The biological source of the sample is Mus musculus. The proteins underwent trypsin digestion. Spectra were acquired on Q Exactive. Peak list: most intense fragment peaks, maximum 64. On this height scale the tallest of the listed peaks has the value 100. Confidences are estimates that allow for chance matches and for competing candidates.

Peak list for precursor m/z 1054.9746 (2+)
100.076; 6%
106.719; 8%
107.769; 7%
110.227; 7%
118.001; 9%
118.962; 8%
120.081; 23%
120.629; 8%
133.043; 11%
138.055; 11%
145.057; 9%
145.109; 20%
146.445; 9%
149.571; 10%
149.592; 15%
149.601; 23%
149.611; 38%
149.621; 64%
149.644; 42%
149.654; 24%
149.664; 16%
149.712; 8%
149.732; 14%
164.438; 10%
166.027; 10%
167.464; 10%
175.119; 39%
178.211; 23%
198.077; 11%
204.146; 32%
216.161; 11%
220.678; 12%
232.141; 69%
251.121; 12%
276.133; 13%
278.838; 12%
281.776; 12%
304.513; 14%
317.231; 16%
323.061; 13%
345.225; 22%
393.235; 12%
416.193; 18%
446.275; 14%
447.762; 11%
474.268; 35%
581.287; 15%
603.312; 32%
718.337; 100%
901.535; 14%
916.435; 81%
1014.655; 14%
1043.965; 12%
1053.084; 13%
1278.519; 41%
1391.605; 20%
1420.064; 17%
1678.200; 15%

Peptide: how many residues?
Length: 16 residues.

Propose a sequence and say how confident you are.
[iTRAQ4plex]-SLEEDIC[Carbamidomethyl]SDTSFMFQR
Est. probability: 99%
Other candidates: n/a

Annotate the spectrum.
m/z 175.119: y1
m/z 581.287: y4
m/z 916.435: y7
m/z 1278.519: y10
m/z 1391.605: y11
m/z 232.141: b1
m/z 345.225: b2
m/z 474.268: b3
m/z 603.312: b4
m/z 718.337: b5
m/z 204.146: a1
m/z 317.231: a2
m/z 446.275: a3
m/z 276.133: FQ internal
m/z 120.081: Imm-F
m/z 133.043: Imm-C(cam)
m/z 145.109: intact tag

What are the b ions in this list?
b1, b2, b3, b4 and b5.

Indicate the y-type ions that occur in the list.
y1, y4, y7, y10 and y11.

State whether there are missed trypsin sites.
None.

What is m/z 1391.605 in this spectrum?
The ion at m/z 1391.605 is y11, corresponding to the last 11 residues (ICSDTSFMFQR), charge 1+.